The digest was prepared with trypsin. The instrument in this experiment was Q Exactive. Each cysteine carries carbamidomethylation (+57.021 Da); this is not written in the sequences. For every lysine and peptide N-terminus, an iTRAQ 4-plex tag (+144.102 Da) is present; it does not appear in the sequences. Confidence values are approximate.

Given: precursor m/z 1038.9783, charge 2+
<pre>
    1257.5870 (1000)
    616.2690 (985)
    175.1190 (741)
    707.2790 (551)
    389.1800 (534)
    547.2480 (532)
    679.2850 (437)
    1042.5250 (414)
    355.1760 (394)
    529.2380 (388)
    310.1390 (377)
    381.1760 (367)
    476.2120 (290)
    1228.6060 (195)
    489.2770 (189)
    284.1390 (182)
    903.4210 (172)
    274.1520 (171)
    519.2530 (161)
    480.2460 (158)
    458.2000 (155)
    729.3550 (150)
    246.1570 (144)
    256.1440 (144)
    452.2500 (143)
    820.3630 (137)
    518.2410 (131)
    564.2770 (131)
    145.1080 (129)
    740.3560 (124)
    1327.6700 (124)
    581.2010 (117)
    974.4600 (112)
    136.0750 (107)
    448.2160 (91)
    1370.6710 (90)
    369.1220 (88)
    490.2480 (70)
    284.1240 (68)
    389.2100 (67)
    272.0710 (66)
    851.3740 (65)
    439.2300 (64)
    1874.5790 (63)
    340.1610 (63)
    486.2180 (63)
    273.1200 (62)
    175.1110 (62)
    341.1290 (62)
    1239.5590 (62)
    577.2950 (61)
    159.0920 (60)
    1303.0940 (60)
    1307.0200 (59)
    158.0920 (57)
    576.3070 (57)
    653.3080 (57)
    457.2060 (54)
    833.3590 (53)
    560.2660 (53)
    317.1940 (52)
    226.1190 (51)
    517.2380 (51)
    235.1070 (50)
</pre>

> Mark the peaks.
1257.5870 is y10 | 175.1190 is y1 | 707.2790 is b5 | 389.1800 is b2 | 547.2480 is b4 | 679.2850 is a5 | 355.1760 is int(PWA) | 529.2380 is b4-H2O | 476.2120 is b3 | 284.1390 is int(PW) | 903.4210 is y7 | 274.1520 is b1 | 519.2530 is a4 | 458.2000 is b3-H2O | 246.1570 is a1 | 256.1440 is int(PW-CO) | 820.3630 is b6 | 518.2410 is int(PWAY) | 145.1080 is intact tag | 740.3560 is y6 | 974.4600 is y8 | 136.0750 is Imm-Y | 448.2160 is a3 | 1370.6710 is y11 | 389.2100 is y3 | 273.1200 is y2-NH3 | 577.2950 is y5 | 159.0920 is Imm-W | 158.0920 is y1-NH3 | 560.2660 is y5-NH3 | 235.1070 is int(AY)

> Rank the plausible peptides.
EDSACIPWAYYSTVDR - almost certain